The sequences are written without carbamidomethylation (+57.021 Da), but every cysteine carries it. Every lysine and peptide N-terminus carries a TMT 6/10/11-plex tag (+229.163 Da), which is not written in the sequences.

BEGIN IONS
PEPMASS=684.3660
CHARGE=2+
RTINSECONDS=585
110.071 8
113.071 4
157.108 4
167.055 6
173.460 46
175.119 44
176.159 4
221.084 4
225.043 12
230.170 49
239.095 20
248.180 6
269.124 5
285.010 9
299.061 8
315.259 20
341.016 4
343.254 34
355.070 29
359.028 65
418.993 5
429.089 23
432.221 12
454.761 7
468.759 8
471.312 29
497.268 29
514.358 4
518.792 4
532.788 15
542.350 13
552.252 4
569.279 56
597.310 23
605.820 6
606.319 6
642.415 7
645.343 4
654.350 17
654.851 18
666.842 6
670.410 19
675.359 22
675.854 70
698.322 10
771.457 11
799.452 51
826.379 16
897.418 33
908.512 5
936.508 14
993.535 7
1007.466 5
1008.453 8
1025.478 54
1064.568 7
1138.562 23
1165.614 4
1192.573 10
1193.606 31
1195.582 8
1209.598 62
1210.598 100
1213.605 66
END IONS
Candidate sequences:
- LQAQEHGAER 99%
Mods: only the fixed ones; Mass error: +1.3 ppm; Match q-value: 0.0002; Protein match: Rab GTPase-binding effector protein 2 (RABEP2, Q9H5N1); Position in protein: 432-441; Measured neutral mass: 1366.717 Da
Fragment assignments:
mz,ion
175.12,y1+
432.22,y4+
569.28,y5+
698.32,y6+
826.38,y7+
897.42,y8+
1025.48,y9+
343.25,b1+
471.31,b2+
542.35,b3+
670.41,b4+
799.45,b5+
936.51,b6+
468.76,b6++
993.54,b7+
497.27,b7++
1064.57,b8+
532.79,b8++
1193.61,b9+
597.31,b9++
157.11,y1-H2O+
552.25,y5-NH3+
1007.47,y9-H2O+
1008.45,y9-NH3+
315.26,a1+
514.36,a3+
642.42,a4+
771.46,a5+
908.51,a6+
1165.61,a9+
675.36,precursor-H2O++
675.85,precursor-NH3++
110.07,immonium H
230.17,whole tag

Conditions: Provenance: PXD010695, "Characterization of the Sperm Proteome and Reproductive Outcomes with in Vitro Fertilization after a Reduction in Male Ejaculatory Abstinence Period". The sample was sourced from Homo sapiens. Cleaved with trypsin. MS/MS on Orbitrap Fusion, fragmentation by HCD.